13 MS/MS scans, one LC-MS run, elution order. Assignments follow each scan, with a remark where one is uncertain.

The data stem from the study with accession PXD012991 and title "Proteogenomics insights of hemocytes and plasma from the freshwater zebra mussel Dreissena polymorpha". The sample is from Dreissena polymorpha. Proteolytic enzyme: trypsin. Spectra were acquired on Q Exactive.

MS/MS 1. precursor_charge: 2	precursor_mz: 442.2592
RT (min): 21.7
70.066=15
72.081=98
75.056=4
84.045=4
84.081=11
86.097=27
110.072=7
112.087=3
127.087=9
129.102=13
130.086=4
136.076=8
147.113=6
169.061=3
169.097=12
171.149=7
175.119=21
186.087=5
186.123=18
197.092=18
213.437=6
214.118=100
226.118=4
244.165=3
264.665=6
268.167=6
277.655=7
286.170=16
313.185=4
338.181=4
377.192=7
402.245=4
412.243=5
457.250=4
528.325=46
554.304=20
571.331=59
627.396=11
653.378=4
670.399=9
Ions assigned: 175.119 is y1 +R | 571.331 is y4 +PK[Carbamyl]Q | 286.170 is y4++ | 670.399 is y5 +V | 214.118 is b2 +VN | 313.185 is b3 +V | 457.250 is y3-NH3 | 554.304 is y4-NH3 | 277.655 is y4-NH3++ | 653.378 is y5-NH3 | 197.092 is b2-NH3 | 186.123 is a2 | 70.066 is P immonium | 72.081 is V immonium | 84.045 is Q-NH3 immonium | 112.087 is R-NH3 immonium
Putative peptide: VNVPK[Carbamyl]QR [probable]

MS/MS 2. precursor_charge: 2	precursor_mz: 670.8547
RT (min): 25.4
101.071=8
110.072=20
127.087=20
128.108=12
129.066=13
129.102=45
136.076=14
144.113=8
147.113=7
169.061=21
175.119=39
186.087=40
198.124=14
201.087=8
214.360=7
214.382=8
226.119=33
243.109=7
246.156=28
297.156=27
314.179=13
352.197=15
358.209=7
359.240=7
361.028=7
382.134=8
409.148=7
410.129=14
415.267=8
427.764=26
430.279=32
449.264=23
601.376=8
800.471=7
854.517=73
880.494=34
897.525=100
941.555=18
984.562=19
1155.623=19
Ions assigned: 175.119 is y1 +R | 246.156 is y2 +A | 359.240 is y3 +I | 430.279 is y4 +A | 601.376 is y5 +K[Carbamyl] | 800.471 is y7 +QA | 897.525 is y8 +P | 449.264 is y8++ | 984.562 is y9 +S | 1155.623 is y11 +GN | 186.087 is b2 +GQ | 243.109 is b3 +G | 880.494 is y8-NH3 | 169.061 is b2-NH3 | 198.124 is int. PQ-CO | 226.119 is int. PQ | 297.156 is int. PQA | 101.071 is Q immonium
Putative peptide: GQGNSPQAK[Carbamyl]AIAR [probable]

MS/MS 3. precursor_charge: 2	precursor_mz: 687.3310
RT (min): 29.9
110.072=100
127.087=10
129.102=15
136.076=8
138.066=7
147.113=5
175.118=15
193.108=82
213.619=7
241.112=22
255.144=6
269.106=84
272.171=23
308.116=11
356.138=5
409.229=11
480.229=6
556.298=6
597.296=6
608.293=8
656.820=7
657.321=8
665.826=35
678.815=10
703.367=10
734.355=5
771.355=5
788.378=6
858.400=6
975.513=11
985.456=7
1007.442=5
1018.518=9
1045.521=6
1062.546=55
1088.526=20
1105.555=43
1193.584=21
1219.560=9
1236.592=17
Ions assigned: 175.118 is y1 +R | 272.171 is y2 +P | 409.229 is y3 +H | 556.298 is y4 +F | 703.367 is y5 +F | 1018.518 is y8 +SGK[Carbamyl] | 1105.555 is y9 +S | 1236.592 is y10 +M | 269.106 is b2 +HM | 356.138 is b3 +S | 255.144 is y2-NH3 | 1088.526 is y9-NH3 | 1219.560 is y10-NH3 | 241.112 is a2 | 678.815 is precursor-NH3++ | 110.072 is H immonium
Putative peptide: HMSSGK[Carbamyl]FFHPR [probable]

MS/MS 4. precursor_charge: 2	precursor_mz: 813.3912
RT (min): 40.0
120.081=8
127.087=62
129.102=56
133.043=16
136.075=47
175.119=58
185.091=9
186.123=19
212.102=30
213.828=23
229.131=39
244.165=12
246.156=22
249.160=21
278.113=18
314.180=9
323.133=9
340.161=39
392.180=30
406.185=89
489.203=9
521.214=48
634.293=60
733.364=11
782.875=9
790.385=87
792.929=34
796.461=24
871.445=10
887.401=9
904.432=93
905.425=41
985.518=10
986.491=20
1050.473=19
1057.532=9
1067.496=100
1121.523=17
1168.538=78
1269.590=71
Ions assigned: 175.119 is y1 +R | 246.156 is y2 +A | 406.185 is y3 +C[Carbamidomethyl] | 521.214 is y4 +D | 634.293 is y5 +I | 733.364 is y6 +V | 790.385 is y7 +G | 904.432 is y8 +N | 1067.496 is y9 +Y | 1168.538 is y10 +T | 1269.590 is y11 +T | 229.131 is b2 +K[Carbamyl]G | 887.401 is y8-NH3 | 1050.473 is y9-NH3 | 212.102 is b2-NH3 | 340.161 is b3-NH3 | 278.113 is int. YN | 133.043 is C(cam) immonium | 136.075 is Y immonium
Putative peptide: K[Carbamyl]GQTTYNGVIDC[Carbamidomethyl]AR [possible]; or [Carbamyl]-KGQTTYNGVIDC[Carbamidomethyl]AR [unlikely]
The peaks do not settle the modification site.

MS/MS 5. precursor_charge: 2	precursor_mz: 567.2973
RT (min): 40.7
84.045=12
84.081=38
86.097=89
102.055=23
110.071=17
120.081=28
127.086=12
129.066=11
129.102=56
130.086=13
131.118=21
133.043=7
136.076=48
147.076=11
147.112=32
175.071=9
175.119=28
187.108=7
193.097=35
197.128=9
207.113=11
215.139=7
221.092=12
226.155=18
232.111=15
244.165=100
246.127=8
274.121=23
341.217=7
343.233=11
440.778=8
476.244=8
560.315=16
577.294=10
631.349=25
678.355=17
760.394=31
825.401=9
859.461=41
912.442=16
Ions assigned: 175.119 is y1 +R | 560.315 is y6 | 631.349 is y7 +A | 760.394 is y8 +E | 859.461 is y9 +V | 274.121 is b2 +IC[Carbamidomethyl] | 246.127 is a2 | 84.045 is E-H2O immonium | 86.097 is L/I immonium | 102.055 is E immonium | 133.043 is C(cam) immonium
Putative peptide: IC[Carbamidomethyl]VEAGAIGSR picked at isotope +1 [confident]

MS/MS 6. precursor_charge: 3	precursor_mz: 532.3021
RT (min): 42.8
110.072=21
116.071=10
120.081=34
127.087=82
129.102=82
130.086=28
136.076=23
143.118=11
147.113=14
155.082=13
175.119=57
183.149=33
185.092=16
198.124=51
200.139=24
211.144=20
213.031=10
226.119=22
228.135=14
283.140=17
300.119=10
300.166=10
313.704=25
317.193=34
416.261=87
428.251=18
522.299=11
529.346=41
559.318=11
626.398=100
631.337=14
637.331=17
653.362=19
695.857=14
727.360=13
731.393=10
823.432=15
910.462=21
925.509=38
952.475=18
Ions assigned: 175.119 is y1 +R | 317.193 is y3 +AA | 416.261 is y4 +V | 529.346 is y5 +L | 626.398 is y6 +P | 313.704 is y6++ | 925.509 is y9 +PSD | 200.139 is b2 +KA | 300.166 is y3-NH3 | 120.081 is b3-H2O++ | 653.362 is b6-NH3 | 952.475 is b9-NH3 | 631.337 is b12-NH3++ | 183.149 is int. PL-CO | 185.092 is int. PS | 211.144 is int. PL | 300.119 is int. PSD
Putative peptide: KAGLK[Carbamyl]EPSDPLVAAR [likely]; or [Carbamyl]-KAGLKEPSDPLVAAR [unlikely]; or K[Carbamyl]AGLKEPSDPLVAAR [unlikely]
The peaks do not settle the modification site.

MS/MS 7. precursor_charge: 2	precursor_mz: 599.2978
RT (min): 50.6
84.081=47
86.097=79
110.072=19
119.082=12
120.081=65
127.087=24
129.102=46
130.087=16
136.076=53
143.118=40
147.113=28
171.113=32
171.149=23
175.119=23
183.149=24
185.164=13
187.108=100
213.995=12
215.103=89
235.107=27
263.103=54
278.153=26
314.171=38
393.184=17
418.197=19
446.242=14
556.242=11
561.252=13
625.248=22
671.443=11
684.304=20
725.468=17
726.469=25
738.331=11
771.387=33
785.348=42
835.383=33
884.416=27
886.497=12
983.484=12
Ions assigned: 147.113 is y1 +K | 278.153 is y2 +M | 393.184 is y3 +D | 556.242 is y4 +Y | 684.304 is y6 +GA | 785.348 is y7 +T | 884.416 is y8 +V | 983.484 is y9 +V | 215.103 is b2 +N[Deamidated]V | 314.171 is b3 +V | 129.102 is y1-H2O | 130.087 is y1-NH3 | 187.108 is a2 | 84.081 is K-NH3 immonium | 136.076 is Y immonium
Putative peptide: N[Deamidated]VVVTGAYDMK [probable]

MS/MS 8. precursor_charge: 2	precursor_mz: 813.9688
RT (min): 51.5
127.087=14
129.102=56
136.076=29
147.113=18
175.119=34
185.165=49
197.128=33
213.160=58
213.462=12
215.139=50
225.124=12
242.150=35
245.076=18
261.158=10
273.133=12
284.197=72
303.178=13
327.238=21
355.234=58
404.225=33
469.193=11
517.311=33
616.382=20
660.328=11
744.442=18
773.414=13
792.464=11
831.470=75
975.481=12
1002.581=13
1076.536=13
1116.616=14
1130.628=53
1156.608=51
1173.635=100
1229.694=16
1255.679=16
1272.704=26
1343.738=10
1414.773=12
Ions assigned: 175.119 is y1 +R | 303.178 is y2 +Q | 404.225 is y3 +T | 517.311 is y4 +L | 616.382 is y5 +V | 744.442 is y6 +Q | 831.470 is y7 +S | 1116.616 is y9 +NK[Carbamyl] | 1173.635 is y10 +G | 1272.704 is y11 +V | 1343.738 is y12 +A | 1414.773 is y13 +A | 213.160 is b2 +LV | 284.197 is b3 +A | 355.234 is b4 +A | 1156.608 is y10-NH3 | 1255.679 is y11-NH3 | 185.165 is a2 | 327.238 is a4 | 197.128 is int. LT-H2O | 215.139 is int. LT | 242.150 is int. VAA
Putative peptide: LVAAVGNK[Carbamyl]SQVLTQR [probable]

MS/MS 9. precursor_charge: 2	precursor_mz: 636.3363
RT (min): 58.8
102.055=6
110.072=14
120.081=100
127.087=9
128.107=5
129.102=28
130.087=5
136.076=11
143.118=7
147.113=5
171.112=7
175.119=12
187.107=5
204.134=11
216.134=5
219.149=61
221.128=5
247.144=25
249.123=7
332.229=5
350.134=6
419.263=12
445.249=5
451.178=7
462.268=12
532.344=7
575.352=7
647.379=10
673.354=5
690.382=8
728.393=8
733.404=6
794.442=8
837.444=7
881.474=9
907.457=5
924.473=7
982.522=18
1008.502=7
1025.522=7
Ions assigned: 147.113 is y1 +K | 204.134 is y2 +G | 462.268 is y4 +SK[Carbamyl] | 575.352 is y5 +I | 690.382 is y6 +D | 837.444 is y7 +F | 924.473 is y8 +S | 1025.522 is y9 +T | 247.144 is b2 +VF | 129.102 is y1-H2O | 130.087 is y1-NH3 | 187.107 is y2-NH3 | 673.354 is y6-NH3 | 907.457 is y8-NH3 | 1008.502 is y9-NH3 | 219.149 is a2 | 221.128 is int. FT-CO | 249.123 is int. FT | 350.134 is int. SFD | 120.081 is F immonium
Putative peptide: VFTSFDISK[Carbamyl]GK [possible]

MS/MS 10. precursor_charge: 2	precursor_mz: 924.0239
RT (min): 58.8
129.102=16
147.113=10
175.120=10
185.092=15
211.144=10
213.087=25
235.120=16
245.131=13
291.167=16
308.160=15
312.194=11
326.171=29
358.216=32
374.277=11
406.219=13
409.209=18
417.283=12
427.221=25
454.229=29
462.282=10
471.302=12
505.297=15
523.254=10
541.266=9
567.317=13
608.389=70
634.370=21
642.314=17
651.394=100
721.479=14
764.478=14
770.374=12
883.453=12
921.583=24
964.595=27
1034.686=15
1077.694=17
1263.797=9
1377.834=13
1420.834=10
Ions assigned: 147.113 is y1 +K | 417.283 is y3 +K[Carbamyl]V | 651.394 is y5 +PH | 764.478 is y6 +I | 964.595 is y8 +TV | 1420.834 is y12 | 213.087 is b2 +DP | 326.171 is b3 +L | 427.221 is b4 +T | 541.266 is b5 +N | 642.314 is b6 +T | 770.374 is b7 +Q | 883.453 is b8 +I | 129.102 is y1-H2O | 634.370 is y5-NH3 | 308.160 is b3-H2O | 409.209 is b4-H2O | 523.254 is b5-H2O | 185.092 is a2 | 211.144 is int. PL | 235.120 is int. PH | 312.194 is int. PLT | 406.219 is int. PHK[Carbamyl]
Putative peptide: DPLTNTQITVIPHK[Carbamyl]VK [likely]

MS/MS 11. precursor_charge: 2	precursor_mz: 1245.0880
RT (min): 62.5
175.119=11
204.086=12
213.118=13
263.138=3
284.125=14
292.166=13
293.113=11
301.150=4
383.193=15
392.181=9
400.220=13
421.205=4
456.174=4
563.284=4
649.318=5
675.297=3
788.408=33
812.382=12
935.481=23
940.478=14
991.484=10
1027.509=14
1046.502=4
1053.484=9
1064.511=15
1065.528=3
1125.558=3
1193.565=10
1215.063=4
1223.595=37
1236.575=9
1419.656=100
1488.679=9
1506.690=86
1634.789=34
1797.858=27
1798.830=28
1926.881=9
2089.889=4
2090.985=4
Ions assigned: 175.119 is y1 +R | 788.408 is y7 | 935.481 is y8 +F | 1064.511 is y9 +E | 1193.565 is y10 +E | 1419.656 is y12 +PE | 1506.690 is y13 +S | 1634.789 is y14 +K | 1797.858 is y15 +Y | 1926.881 is y16 +E | 301.150 is b2 +K[Carbamyl]E | 400.220 is b3 +V | 563.284 is b4 +Y | 1798.830 is b14 | 1046.502 is y9-H2O | 1488.679 is y13-H2O | 284.125 is b2-NH3 | 383.193 is b3-NH3 | 675.297 is b5-NH3 | 1053.484 is b8-NH3 | 1236.575 is precursor-NH3++ | 263.138 is int. VY | 292.166 is int. YK | 293.113 is int. YE | 392.181 is int. EVY | 421.205 is int. EYK | 456.174 is int. YEY
Putative peptide: K[Carbamyl]EVYEYKSPEEEFPSGMLQR [possible]; or [Carbamyl]-KEVYEYKSPEEEFPSGMLQR [unlikely]
The peaks do not settle the modification site.

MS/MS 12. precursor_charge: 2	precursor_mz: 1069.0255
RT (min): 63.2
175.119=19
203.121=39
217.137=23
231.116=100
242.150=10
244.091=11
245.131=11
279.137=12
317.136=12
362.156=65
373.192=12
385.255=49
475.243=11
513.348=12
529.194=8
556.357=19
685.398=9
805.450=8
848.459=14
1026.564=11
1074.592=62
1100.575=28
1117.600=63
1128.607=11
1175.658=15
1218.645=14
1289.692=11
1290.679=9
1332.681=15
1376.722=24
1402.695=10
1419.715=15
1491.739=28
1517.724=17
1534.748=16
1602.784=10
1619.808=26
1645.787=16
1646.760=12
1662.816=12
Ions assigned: 175.119 is y1 +R | 385.255 is y3 +PL | 556.357 is y4 +K[Carbamyl] | 685.398 is y5 +E | 848.459 is y6 +Y | 1117.600 is y9 +PTA | 1218.645 is y10 +T | 1332.681 is y11 +N | 1419.715 is y12 +S | 1534.748 is y13 +D | 1662.816 is y14 +Q | 231.116 is b2 +MV | 362.156 is b3 +M | 475.243 is b4 +I | 1100.575 is y9-NH3 | 1402.695 is y12-NH3 | 1517.724 is y13-NH3 | 1645.787 is y14-NH3 | 203.121 is a2 | 217.137 is int. MI-CO | 242.150 is int. IQ | 244.091 is int. QD | 245.131 is int. MI | 373.192 is int. MIQ
Putative peptide: MVMIQDSNTPTAYEK[Carbamyl]PLR [probable]

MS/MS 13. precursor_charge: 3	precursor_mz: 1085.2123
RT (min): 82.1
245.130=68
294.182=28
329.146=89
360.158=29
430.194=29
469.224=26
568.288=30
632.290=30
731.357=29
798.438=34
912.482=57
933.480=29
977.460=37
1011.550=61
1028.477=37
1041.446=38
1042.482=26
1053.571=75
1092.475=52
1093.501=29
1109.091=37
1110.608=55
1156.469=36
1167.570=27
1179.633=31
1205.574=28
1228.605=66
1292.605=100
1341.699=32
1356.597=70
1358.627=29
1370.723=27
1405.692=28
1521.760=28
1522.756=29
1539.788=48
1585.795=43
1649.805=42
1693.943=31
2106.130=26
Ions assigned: 294.182 is y2 +FK | 2106.130 is y18 | 1053.571 is y18++ | 329.146 is b3 +NVD | 1109.091 is y19-NH3++
Putative peptide: NVDMLSDMIQPADEPILNHLQDIKVEFK picked at isotope +1 [possible]; or NVDMLSDMIQ[Deamidated]PADEPILNHLQDIKVEFK [unlikely]
A deamidated peptide is hard to tell from a heavier isotope of the unmodified one.